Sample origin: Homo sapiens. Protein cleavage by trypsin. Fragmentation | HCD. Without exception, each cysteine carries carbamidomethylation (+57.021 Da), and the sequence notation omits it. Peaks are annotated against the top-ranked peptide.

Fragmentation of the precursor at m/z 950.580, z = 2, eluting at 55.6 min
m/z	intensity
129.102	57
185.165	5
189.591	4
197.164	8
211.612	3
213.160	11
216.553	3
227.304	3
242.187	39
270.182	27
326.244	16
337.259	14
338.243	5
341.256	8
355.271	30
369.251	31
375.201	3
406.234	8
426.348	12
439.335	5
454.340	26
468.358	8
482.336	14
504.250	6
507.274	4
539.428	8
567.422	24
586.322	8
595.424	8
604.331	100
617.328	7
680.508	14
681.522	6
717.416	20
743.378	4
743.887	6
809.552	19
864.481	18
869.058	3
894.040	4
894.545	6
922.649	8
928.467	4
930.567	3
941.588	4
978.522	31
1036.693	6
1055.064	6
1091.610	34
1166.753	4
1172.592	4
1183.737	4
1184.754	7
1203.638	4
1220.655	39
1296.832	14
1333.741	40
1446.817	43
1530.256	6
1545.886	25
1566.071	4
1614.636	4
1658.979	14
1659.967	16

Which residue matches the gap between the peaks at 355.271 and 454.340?
It works out to 99.069, which fits valine (V) (residue mass 99.068).

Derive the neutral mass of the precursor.
1899.145 Da, calculated as (m/z − 1.00728) × 2.

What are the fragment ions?
y4 at 406.234, y5 +T at 507.274, y6 +P at 604.331, y7 +L at 717.416, y8 +F at 864.481, y9 +N at 978.522, y10 +L at 1091.610, y11 +E at 1220.655, y12 +L at 1333.741, y13 +L at 1446.817, y14 +V at 1545.886, y15 +L at 1658.979, y16++ +K at 894.040, b2 +LK at 242.187, b3 +L at 355.271, b4 +V at 454.340, b5 +L at 567.422, b6 +L at 680.508, b7 +E at 809.552, b10 +LNF at 1183.737, b11 +L at 1296.832, y1-H2O at 129.102, y6-H2O at 586.322, y11-NH3 at 1203.638, b3-H2O at 337.259, b3-NH3 at 338.243, a4 at 426.348, a5 at 539.428, internal-LV-CO at 185.165, internal-LV at 213.160, internal-LVL at 326.244, internal-KLV at 341.256, internal-LNF at 375.201, internal-ELNF at 504.250, y16++ iso1 at 894.545

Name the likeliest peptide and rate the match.
LKLVLLELNFLPTTGTK
Conf.: 99%
Other candidates: none close

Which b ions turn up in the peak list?
b2, b3, b4, b5, b6, b7, b10 and b11.

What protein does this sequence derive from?
26S proteasome non-ATPase regulatory subunit 8 (PSMD8, P48556), residues 119 to 135.

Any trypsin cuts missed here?
The peptide has 1, after K2.

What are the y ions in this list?
y4, y5, y6, y7, y8, y9, y10, y11, y12, y13, y14, y15 and y16.